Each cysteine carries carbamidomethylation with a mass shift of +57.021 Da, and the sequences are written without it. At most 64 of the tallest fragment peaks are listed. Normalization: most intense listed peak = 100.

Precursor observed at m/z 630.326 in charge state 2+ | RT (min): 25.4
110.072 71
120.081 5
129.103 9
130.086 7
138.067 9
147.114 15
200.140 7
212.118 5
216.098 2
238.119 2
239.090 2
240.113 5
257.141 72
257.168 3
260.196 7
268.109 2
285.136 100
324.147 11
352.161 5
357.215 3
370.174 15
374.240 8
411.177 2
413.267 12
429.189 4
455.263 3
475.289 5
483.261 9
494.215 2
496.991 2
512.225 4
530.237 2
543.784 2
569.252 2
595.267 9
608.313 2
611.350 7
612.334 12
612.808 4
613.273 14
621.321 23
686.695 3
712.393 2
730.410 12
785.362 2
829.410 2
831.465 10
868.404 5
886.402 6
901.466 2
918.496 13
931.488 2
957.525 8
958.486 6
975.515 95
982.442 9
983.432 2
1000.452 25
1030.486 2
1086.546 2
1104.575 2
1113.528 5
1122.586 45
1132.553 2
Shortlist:
1. HFGSTTPGTNIK (confidence 0.99)
Matched intensity: 87%
From protein: Polyribonucleotide 5'-hydroxyl-kinase Clp1 (CLP1, Q92989)
Taxon: Homo sapiens
Labelled peaks: y1 at 147.114, y2 at 260.196, y3 at 374.240, y4 at 475.289, y7 at 730.410, y8 at 831.465, y9 at 918.496, y10 at 975.515, y11 at 1122.586, b2 at 285.136, b4 at 429.189, b5 at 530.237, b8 at 785.362, b9 at 886.402, b10 at 1000.452, b11 at 1113.528, y1-H2O at 129.103, y1-NH3 at 130.086, y3-NH3 at 357.215, y6-H2O at 611.350, y6-NH3 at 612.334, y7-H2O at 712.393, y9-NH3 at 901.466, y10-NH3 at 958.486, y11-H2O at 1104.575, b3-H2O at 324.147, b4-H2O at 411.177, b5-H2O at 512.225, b6-H2O at 613.273, b9-H2O at 868.404, b10-H2O at 982.442, b10-NH3 at 983.432, a2 at 257.141, precursor-H2O²⁺ at 621.321, internal-TN at 216.098, internal-PGTN at 370.174, internal-PGTNI at 483.261, imm(H) at 110.072, imm(F) at 120.081

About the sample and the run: Sample source (organism): Homo sapiens. The peptide ions were fragmented by HCD.